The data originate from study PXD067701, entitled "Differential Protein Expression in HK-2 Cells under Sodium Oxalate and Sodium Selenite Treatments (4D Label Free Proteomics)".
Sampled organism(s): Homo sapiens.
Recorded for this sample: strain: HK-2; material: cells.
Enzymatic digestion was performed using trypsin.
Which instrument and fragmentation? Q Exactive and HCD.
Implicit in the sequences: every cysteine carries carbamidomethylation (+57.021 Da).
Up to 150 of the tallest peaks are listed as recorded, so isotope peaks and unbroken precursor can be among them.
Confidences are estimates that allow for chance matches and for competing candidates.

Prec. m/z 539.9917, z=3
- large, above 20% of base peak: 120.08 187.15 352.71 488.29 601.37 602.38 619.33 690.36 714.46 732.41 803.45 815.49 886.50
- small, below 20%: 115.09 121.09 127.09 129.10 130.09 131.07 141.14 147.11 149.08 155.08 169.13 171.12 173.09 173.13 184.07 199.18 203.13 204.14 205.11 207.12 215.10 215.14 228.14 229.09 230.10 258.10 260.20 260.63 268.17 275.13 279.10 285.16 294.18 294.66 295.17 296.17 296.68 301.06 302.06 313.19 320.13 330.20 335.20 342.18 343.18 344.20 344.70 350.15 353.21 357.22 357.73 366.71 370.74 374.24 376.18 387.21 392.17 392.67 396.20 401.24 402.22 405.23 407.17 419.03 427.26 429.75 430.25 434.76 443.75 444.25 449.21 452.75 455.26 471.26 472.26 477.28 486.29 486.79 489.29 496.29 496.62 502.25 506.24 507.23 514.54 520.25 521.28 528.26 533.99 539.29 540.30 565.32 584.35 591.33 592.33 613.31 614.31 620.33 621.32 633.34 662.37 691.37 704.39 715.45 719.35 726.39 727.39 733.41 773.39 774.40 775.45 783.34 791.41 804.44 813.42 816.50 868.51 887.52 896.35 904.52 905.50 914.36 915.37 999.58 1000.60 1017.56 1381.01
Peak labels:
| m/z | ion |
|---|---|
| 260.20 | y2+ |
| 374.24 | y3+ |
| 488.29 | y4+ |
| 601.37 | y5+ |
| 714.46 | y6+ |
| 357.73 | y6++ |
| 815.49 | y7+ |
| 171.12 | b2+ |
| 268.17 | b3+ |
| 405.23 | b4+ |
| 520.25 | b5+ |
| 260.63 | b5++ |
| 619.33 | b6+ |
| 732.41 | b7+ |
| 366.71 | b7++ |
| 803.45 | b8+ |
| 402.22 | b8++ |
| 904.52 | b9+ |
| 452.75 | b9++ |
| 1017.56 | b10+ |
| 129.10 | y1-H2O+ |
| 130.09 | y1-NH3+ |
| 357.22 | y3-NH3+ |
| 471.26 | y4-NH3+ |
| 584.35 | y5-NH3+ |
| 434.76 | y8-H2O++ |
| 387.21 | b4-H2O+ |
| 502.25 | b5-H2O+ |
| 886.50 | b9-H2O+ |
| 443.75 | b9-H2O++ |
| 999.58 | b10-H2O+ |
| 591.33 | a6+ |
| 775.45 | a8+ |
| 533.99 | precursor-H2O+++ |
| 173.09 | AT internal |
| 187.15 | TL-CO internal |
| 215.14 | TL internal |
| 228.14 | LN internal |
| 229.09 | NN internal |
| 342.18 | LNN internal |
| 350.15 | PHD internal |
| 407.17 | GPHD internal |
| 455.26 | LLNN internal |
| 633.34 | PHDVLA internal |
| 230.10 | NN internal 13C |
| 343.18 | LNN internal 13C |
| 444.25 | b9-H2O++ 13C |
| 472.26 | y4-NH3+ 13C |
| 489.29 | y4+ 13C |
| 592.33 | a6+ 13C |
| 602.38 | y5+ 13C |
| 620.33 | b6+ 13C |
| 715.45 | y6+ 13C |
| 816.50 | y7+ 13C |
Best match: IGPHDVLATLLNNLK (confidence 0.99)
Modifications: none | Molecular formula: C73H124N20O21 | Theoretical neutral mass: 1616.9250 Da | Precursor mass error: +17.5 ppm | Bond coverage: 12 of 14 | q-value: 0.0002 | Protein's organism: Homo sapiens | Measured neutral mass: 1616.953 Da